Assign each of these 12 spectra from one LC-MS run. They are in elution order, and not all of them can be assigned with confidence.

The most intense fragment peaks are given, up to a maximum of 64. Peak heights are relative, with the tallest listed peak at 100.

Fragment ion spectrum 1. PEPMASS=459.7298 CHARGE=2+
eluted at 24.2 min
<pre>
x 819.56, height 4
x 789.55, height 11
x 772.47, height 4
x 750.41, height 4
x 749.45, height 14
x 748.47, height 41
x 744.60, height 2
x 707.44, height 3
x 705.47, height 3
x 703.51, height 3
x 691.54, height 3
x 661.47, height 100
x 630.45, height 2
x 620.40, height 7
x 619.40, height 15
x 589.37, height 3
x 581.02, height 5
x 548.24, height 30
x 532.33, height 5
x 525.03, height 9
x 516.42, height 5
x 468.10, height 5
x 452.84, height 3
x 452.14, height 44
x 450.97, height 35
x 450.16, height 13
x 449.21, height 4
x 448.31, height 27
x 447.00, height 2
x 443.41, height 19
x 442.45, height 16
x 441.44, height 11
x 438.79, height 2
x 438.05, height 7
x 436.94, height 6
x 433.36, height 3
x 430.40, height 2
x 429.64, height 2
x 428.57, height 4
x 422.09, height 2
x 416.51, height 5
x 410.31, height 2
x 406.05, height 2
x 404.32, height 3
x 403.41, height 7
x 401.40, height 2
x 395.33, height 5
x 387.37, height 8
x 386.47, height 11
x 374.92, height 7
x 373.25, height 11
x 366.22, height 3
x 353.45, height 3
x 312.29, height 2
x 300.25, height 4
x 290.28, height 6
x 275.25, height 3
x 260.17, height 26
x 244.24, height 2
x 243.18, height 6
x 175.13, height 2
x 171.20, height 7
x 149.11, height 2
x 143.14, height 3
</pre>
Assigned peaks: {"y1+": 175.13, "y2+": 290.28, "y3+": 403.41, "y4+": 532.33, "y5+": 619.40, "y6+": 748.47, "y7+": 819.56, "b2+": 171.20, "b3+": 300.25, "b5+": 516.42, "a2+": 143.14, "precursor-H2O++": 450.97, "y5+ 13C": 620.40, "y6+ 13C": 749.45}
Interpretation: VAQ[Deamidated]SELDR
Certainty: 0.95
Other possibilities: none
Mods: deamidation on Q3 | Calculated mass: 917.4454 Da | Precursor mass error: -0.4 ppm | Explained intensity: 25%

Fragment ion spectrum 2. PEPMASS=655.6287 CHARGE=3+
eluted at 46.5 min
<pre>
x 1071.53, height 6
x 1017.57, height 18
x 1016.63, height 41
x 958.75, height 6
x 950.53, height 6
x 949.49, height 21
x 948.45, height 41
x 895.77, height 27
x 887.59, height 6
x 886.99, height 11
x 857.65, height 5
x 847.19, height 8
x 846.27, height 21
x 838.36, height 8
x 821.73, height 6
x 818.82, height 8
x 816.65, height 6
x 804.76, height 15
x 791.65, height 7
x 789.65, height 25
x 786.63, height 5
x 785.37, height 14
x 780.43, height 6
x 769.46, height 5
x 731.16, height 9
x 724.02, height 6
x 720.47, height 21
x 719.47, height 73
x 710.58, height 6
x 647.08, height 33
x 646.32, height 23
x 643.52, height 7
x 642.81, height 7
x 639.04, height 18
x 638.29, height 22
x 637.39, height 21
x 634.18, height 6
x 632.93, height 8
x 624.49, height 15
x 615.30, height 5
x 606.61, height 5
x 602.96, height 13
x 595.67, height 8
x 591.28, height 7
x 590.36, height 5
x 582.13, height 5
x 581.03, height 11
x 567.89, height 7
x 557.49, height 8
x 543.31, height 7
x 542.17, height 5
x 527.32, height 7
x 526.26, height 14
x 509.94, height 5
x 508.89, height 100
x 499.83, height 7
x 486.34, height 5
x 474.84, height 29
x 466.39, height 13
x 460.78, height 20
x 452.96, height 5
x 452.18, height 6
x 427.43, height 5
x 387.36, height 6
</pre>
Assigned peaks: {"y3+": 387.36, "y4+": 486.34, "y5+": 557.49, "y9+": 1016.63, "y9++": 508.89, "y10++": 590.36, "b5+": 542.17, "b15++": 846.27, "b8-H2O++": 466.39, "b16-H2O++": 886.99, "y7+ or y14-H2O++": 804.76, "y9+ 13C": 1017.57}
Interpretation: MAHAMN[Deamidated]EYPDSC[Carbamidomethyl]AVLVR
Certainty: 0.55
Other possibilities: MAHAMNEYPDSC[Carbamidomethyl]AVLVR as its M+1 isotope 0.30

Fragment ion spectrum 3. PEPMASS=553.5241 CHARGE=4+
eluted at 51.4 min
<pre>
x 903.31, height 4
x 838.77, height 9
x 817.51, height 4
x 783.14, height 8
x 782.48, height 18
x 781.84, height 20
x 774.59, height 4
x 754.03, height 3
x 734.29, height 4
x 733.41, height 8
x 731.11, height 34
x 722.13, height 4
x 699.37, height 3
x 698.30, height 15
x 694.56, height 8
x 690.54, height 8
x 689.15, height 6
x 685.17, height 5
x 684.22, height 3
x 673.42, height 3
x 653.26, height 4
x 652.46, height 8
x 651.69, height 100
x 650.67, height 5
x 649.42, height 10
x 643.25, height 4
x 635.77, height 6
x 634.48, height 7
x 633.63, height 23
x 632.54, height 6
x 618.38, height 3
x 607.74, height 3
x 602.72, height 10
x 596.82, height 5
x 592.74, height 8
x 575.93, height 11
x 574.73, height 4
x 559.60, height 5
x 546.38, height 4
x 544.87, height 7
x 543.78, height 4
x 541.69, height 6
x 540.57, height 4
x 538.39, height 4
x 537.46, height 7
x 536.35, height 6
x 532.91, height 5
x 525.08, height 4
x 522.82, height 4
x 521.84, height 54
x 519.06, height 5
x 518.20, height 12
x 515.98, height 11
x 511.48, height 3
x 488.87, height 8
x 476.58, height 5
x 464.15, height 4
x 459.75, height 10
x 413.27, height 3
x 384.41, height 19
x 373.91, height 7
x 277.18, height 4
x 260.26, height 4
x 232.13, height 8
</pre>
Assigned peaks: {"y10++": 575.93, "y10+++": 384.41, "y11++": 633.63, "y12++": 698.30, "y13++": 733.41, "y14++": 781.84, "y14+++": 521.84, "y15++": 838.77, "y17+++": 651.69, "b4+": 536.35, "b5+": 649.42, "b7+": 817.51, "b4-H2O+": 518.20, "a2+": 232.13, "b4-H2O+ 13C": 519.06}
Interpretation: C[Carbamidomethyl]VFELPAEN[Deamidated]AKPHDVEINK
Certainty: 0.75
Other possibilities: C[Carbamidomethyl]VFELPAENAKPHDVEIN[Deamidated]K 0.15

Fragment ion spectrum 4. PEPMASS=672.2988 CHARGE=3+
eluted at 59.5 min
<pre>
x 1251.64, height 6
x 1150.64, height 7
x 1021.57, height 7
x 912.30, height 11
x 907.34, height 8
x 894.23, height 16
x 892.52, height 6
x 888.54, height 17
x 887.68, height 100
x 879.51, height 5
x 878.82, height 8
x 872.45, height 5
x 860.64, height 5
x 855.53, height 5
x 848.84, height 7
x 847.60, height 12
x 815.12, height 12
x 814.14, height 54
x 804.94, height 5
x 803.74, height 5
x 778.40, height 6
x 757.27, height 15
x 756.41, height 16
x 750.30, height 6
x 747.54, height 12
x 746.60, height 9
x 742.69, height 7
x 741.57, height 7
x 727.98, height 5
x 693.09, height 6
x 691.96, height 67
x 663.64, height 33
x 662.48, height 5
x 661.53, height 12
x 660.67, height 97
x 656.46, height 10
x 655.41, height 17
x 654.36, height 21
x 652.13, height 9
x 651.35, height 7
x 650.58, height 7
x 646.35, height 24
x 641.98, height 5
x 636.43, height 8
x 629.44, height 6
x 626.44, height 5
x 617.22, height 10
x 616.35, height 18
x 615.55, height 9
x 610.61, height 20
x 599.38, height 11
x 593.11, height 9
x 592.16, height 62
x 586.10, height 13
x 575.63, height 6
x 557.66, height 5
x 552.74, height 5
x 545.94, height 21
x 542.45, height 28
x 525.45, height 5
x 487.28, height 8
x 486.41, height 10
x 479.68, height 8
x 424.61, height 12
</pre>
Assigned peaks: {"y3+": 486.41, "y4+": 599.38, "y5+": 746.60, "y6+": 847.60, "y8++": 545.94, "y9++": 610.61, "y10++": 691.96, "y12++": 814.14, "y13++": 887.68, "y13+++": 592.16, "y11-H2O++": 747.54, "b5-NH3+": 616.35, "b6-H2O+": 778.40, "b7-H2O+": 907.34, "b10-H2O++": 626.44, "y11++ or b12-H2O++": 756.41}
Interpretation: QIFDEYENETFLC[Propionamide]HR
Certainty: 0.70
Other possibilities: none

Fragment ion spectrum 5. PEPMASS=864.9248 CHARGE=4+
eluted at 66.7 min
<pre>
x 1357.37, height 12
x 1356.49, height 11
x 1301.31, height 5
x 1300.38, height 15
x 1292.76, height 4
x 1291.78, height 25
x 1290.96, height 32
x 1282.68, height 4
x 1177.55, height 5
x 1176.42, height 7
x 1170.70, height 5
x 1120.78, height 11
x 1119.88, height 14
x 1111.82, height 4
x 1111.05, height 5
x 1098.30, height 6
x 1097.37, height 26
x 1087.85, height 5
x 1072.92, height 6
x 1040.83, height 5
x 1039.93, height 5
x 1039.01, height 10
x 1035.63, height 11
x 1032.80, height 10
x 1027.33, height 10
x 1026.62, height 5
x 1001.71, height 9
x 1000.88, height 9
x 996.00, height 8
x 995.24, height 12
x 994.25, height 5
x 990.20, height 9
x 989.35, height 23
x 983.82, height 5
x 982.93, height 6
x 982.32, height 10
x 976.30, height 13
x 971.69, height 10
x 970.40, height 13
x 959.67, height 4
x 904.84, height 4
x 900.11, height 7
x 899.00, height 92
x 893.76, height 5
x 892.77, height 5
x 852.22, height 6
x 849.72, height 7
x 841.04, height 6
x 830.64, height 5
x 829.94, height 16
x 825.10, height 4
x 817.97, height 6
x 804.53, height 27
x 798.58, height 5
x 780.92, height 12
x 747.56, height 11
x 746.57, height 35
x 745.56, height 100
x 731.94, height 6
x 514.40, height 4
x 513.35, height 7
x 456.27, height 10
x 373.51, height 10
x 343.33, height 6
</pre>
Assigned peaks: {"y7+": 745.56, "y7++": 373.51, "y9+": 959.67, "y18++": 994.25, "y27+++": 1000.88, "b3+": 343.33, "b4+": 456.27, "b5+": 513.35, "b24++": 1356.49, "y12+ or b23-H2O++": 1290.96, "y7+ 13C": 746.57}
Interpretation: GWVLGPNNYYSFASQQQKPEDSTIPSTELAK as its M+1 isotope
Certainty: 0.15
Other possibilities: GWVLGPNNYYSFASQ[Deamidated]QQKPEDSTIPSTELAK 0.10; GWVLGPNNYYSFASQQ[Deamidated]QKPEDSTIPSTELAK 0.10; GWVLGPNNYYSFASQQQ[Deamidated]KPEDSTIPSTELAK 0.10

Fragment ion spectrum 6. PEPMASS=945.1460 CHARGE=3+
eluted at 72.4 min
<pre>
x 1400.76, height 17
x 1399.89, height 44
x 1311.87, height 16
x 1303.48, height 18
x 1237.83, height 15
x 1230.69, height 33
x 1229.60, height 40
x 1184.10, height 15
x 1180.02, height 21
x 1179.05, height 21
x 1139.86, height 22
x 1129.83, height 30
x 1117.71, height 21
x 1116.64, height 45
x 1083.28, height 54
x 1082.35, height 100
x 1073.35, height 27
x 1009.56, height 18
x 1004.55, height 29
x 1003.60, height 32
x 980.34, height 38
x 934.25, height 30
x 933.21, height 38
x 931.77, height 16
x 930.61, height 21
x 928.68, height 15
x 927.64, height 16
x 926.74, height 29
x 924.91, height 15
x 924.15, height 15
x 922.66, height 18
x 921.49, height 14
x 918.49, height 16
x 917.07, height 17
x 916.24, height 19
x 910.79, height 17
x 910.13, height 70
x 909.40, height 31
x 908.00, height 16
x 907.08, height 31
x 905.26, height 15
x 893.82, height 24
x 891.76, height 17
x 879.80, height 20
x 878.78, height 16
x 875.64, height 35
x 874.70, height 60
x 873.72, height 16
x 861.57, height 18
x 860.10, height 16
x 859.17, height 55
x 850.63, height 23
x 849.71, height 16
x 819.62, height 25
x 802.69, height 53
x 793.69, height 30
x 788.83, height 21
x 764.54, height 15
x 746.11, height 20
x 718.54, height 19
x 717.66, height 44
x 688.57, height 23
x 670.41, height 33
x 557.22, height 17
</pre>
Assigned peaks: {"y6+": 688.57, "y9+": 1003.60, "y10+": 1116.64, "y11+": 1229.60, "y13+": 1399.89, "y21++": 1082.35, "y22++": 1139.86, "y25++": 1311.87, "b6+": 670.41, "b14++": 717.66, "b15++": 746.11, "b16++": 802.69, "b17++": 859.17, "b19++": 980.34, "b22++": 1129.83, "b9-H2O+": 921.49, "b21++ or y21-H2O++": 1073.35, "y10+ 13C": 1117.71, "y11+ 13C": 1230.69, "y13+ 13C": 1400.76}
Interpretation: LPGTWDPATHQGGN[Deamidated]GILLEGELVDVSR as its M+1 isotope
Certainty: 0.75
Other possibilities: LPGTWDPATHQ[Deamidated]GGN[Deamidated]GILLEGELVDVSR 0.10

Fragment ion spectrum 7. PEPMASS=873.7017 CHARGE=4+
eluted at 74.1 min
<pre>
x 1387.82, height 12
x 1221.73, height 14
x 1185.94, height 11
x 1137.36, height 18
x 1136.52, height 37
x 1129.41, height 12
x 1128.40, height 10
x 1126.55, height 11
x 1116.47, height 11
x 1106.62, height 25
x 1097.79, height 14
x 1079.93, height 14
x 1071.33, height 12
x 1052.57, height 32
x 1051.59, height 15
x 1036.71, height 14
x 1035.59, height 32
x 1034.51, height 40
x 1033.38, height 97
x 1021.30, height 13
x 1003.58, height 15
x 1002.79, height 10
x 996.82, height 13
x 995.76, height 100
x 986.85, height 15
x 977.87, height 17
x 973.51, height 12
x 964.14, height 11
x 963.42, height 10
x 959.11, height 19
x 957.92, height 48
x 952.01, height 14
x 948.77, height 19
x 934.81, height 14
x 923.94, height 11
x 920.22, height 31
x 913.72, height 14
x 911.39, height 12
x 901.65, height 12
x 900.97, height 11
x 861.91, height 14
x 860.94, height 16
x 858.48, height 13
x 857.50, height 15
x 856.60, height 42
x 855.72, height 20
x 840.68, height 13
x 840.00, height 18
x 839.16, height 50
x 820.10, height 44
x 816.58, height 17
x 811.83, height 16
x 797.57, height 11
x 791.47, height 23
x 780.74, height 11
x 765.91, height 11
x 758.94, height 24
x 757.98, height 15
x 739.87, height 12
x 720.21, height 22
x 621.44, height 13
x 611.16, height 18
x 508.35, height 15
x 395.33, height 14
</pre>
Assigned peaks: {"y3+": 395.33, "y4+": 508.35, "y5+": 621.44, "y7+": 791.47, "b17++": 986.85, "b19++": 1079.93, "b20++": 1136.52, "b22+++": 839.16, "b24+++": 900.97, "b26+++": 957.92, "y8+ or b25+++": 920.22, "a10+ or b30+++": 1106.62}
Interpretation: ERVEDVPIPVHYPPESQQGLWGGEGLILGYR as its M+1 isotope
Certainty: 0.55
Other possibilities: ERVEDVPIPVHYPPESQQ[Deamidated]GLWGGEGLILGYR 0.25; ERVEDVPIPVHYPPESQ[Deamidated]QGLWGGEGLILGYR 0.05

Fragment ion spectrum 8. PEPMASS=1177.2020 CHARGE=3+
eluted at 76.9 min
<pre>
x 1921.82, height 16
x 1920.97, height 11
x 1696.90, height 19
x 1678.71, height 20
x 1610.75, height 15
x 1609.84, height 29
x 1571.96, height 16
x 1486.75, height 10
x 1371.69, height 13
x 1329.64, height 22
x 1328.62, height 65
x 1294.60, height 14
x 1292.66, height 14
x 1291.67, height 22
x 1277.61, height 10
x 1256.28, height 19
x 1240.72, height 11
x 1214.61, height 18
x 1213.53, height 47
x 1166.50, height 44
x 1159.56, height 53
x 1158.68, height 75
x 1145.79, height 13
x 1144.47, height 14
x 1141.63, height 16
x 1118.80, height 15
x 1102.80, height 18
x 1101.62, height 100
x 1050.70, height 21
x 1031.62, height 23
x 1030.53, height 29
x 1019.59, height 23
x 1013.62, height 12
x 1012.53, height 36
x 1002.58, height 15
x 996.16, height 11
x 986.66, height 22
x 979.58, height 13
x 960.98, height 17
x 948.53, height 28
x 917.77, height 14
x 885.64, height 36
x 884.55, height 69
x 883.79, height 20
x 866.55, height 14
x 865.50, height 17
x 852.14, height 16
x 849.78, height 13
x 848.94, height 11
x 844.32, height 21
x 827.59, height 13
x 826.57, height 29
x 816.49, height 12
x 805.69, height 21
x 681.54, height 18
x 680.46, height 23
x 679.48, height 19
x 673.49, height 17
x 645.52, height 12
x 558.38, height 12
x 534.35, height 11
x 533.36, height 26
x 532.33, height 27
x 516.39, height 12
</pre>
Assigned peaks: {"y5+": 558.38, "y6+": 673.49, "y8+": 948.53, "y9+": 1019.59, "y10+": 1166.50, "y11+": 1294.60, "y14+": 1609.84, "y14++": 805.69, "y15+": 1696.90, "y15++": 848.94, "y17++": 996.16, "y19++": 1101.62, "y20++": 1158.68, "y21++": 1240.72, "b9+": 979.58, "b10+": 1050.70, "b11+": 1213.53, "b12+": 1328.62, "b15++": 852.14, "b16++": 917.77, "b17+": 1920.97, "b17++": 960.98, "b20++": 1118.80, "b22++": 1256.28, "b23++": 1291.67, "b24++": 1371.69, "b26++": 1486.75, "b28++": 1571.96, "y9-NH3+": 1002.58, "y11-NH3+": 1277.61, "b11+ 13C": 1214.61, "b12+ 13C": 1329.64, "y14+ 13C": 1610.75}
Interpretation: SIAEQAHELAYDPNYMSPFAQFAC[Carbamidomethyl]DN[Deamidated]GLNVR
Certainty: 0.98
Other possibilities: none
Mods: carbamidomethylation on C24 and deamidation on N26 | Calculated mass: 3528.5715 Da | Precursor mass error: +3.6 ppm | Explained intensity: 54%

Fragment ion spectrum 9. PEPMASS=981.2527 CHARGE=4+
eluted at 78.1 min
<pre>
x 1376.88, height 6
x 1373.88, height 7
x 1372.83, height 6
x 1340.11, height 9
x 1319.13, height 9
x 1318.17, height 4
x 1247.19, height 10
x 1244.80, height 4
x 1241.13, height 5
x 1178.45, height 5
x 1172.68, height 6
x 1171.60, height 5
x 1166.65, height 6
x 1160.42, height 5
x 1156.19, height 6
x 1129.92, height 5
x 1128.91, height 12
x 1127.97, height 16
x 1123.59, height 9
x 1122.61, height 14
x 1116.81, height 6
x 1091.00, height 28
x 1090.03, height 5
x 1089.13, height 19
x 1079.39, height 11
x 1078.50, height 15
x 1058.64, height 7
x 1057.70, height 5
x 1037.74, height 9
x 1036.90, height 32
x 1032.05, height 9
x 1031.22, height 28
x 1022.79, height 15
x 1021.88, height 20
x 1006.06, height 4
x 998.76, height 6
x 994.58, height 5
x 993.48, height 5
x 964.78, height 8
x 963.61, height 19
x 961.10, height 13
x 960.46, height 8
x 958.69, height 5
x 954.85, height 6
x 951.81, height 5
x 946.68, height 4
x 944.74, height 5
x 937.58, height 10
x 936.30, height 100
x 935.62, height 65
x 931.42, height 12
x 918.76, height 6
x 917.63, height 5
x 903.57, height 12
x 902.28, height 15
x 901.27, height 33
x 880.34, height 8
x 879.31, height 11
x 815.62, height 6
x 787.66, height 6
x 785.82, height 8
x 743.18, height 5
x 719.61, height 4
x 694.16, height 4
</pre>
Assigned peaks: {"y14++": 901.27, "y15++": 936.30, "y17++": 1021.88, "y18++": 1078.50, "y19++": 1127.97, "y23++": 1318.17, "y23+++": 879.31, "y27+++": 1036.90, "y30+++": 1122.61, "b8+": 815.62, "b11+": 1172.68, "y25+++ or b19-H2O++": 960.46}
Interpretation: ALPEFTGVQTQDPNAVVIGLAPEHFHYQLLN[Deamidated]QAFR
Certainty: 0.40
Other possibilities: ALPEFTGVQTQDPNAVVIGLAPEHFHYQ[Deamidated]LLNQAFR 0.20; ALPEFTGVQTQDPNAVVIGLAPEHFHYQLLNQ[Deamidated]AFR 0.20

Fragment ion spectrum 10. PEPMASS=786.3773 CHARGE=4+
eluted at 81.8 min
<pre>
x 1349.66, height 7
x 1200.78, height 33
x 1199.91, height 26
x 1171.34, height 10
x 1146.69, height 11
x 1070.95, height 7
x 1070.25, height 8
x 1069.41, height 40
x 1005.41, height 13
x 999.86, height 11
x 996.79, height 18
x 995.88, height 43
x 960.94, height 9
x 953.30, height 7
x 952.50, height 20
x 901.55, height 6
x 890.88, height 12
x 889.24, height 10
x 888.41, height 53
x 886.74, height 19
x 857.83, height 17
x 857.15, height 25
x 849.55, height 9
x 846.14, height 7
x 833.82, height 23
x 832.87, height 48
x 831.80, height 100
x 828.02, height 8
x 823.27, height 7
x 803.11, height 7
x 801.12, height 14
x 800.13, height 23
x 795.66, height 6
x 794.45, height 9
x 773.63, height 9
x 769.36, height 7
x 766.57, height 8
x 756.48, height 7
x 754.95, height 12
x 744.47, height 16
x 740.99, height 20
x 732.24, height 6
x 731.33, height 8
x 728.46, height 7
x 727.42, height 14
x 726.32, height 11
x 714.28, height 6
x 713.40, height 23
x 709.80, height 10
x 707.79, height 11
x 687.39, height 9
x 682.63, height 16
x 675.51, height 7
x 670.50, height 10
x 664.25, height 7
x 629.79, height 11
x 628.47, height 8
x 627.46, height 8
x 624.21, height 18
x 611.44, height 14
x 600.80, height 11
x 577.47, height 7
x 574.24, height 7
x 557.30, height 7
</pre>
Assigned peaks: {"y9+": 1200.78, "y10++": 682.63, "y13++": 831.80, "y14++": 888.41, "y15++": 952.50, "y16++": 995.88, "y17++": 1069.41, "b5+": 574.24, "b7+": 744.47, "b10+": 1005.41, "b14++": 740.99, "b15++": 769.36, "b17++": 890.88, "b5-NH3+": 557.30, "b7-H2O+": 726.32, "b7-NH3+": 727.42, "b13-H2O++": 675.51, "b7-NH3+ 13C": 728.46}
Interpretation: QDSNEAVGGFFSQIGQ[Deamidated]LYM[Oxidation]VHHLWAYK
Certainty: 0.90
Other possibilities: none
Mods: deamidation on Q16 and oxidation on M19 | Calculated mass: 3141.4655 Da | Precursor mass error: +4.7 ppm | Explained intensity: 43%

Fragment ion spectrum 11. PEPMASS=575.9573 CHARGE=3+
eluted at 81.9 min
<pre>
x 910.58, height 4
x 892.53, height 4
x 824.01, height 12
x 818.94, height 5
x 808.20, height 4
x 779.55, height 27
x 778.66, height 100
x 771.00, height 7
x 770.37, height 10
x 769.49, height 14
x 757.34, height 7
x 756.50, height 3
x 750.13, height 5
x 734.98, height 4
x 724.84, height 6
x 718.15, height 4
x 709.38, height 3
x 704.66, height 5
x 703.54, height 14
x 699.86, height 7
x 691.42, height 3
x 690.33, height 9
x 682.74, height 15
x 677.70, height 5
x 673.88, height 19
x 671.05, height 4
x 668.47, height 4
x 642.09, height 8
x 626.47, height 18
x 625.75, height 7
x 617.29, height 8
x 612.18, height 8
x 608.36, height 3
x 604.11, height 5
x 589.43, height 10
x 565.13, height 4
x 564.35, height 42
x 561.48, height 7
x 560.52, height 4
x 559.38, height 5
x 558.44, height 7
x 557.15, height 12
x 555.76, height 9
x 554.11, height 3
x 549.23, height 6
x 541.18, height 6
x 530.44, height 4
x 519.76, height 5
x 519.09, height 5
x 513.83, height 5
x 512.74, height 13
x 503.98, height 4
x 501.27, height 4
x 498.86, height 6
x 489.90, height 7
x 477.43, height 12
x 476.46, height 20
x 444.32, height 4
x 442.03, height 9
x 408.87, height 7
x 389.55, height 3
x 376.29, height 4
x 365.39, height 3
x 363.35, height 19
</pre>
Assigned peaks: {"y3+": 363.35, "y4+": 476.46, "y5+": 589.43, "y6+": 703.54, "y14++": 778.66, "b5+": 444.32, "b9+": 910.58, "b13++": 682.74, "y14-H2O++ or a8+": 769.49, "y6+ 13C": 704.66}
Interpretation: GLGTDEDSILNLLTSR + a sodium ion in place of a proton (+21.982 Da) (site open)
Certainty: 0.90
Other possibilities: none

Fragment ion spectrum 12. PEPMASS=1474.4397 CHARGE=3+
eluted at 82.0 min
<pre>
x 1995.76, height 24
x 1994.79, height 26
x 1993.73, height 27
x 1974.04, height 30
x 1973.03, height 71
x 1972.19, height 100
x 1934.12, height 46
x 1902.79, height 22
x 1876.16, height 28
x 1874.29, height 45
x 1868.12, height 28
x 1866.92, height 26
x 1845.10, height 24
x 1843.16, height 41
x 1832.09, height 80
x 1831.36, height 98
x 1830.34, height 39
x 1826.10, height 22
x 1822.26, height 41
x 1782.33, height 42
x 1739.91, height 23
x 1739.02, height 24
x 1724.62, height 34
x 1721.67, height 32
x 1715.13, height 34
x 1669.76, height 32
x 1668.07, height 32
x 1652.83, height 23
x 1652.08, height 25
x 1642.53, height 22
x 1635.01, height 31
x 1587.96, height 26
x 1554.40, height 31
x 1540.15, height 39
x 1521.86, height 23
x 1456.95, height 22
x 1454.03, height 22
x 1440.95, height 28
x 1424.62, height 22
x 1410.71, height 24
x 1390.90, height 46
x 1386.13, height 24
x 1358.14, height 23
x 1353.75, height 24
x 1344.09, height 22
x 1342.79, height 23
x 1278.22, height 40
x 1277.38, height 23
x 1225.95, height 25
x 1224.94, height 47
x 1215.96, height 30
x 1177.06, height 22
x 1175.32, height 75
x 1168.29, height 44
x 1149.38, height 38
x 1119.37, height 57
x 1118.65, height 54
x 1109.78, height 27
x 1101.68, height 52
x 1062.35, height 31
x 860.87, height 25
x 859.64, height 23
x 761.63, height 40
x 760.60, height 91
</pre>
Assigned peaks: {"y8+": 760.60, "y9+": 859.64, "y11+": 1101.68, "y13+": 1342.79, "y16+": 1715.13, "y17+": 1843.16, "y18+": 1972.19, "y21++": 1149.38, "y23++": 1277.38, "y26++": 1440.95, "y31+++": 1177.06, "b19++": 1119.37, "b23++": 1353.75, "b26++": 1540.15, "b31++": 1831.36, "y14-H2O+": 1454.03, "y17-NH3+": 1826.10, "y8+ 13C": 761.63, "y18+ 13C": 1973.03}
Interpretation: ELQLANSHFIEEQ[Deamidated]QAQQQLIVEQKDEQLELVSGSIGVLK as its M+1 isotope
Certainty: 0.30
Other possibilities: ELQLANSHFIEEQQAQQQLIVEQKDEQ[Deamidated]LELVSGSIGVLK as its M+1 isotope 0.05

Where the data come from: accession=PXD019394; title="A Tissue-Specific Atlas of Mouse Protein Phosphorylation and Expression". Sample: Mus musculus. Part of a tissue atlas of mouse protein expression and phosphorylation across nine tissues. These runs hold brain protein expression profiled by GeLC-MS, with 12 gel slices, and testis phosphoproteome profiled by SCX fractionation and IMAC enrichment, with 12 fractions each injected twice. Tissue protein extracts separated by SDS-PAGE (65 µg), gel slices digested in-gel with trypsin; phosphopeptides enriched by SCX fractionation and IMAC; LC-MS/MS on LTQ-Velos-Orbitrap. Sample conditions: run type: fraction series; material: brain; extract: whole proteome, in-gel tryptic digest; fraction: 10. Cleavage enzyme: trypsin. Fragmentation by CID. Fragment tolerance: 0.5 m/z.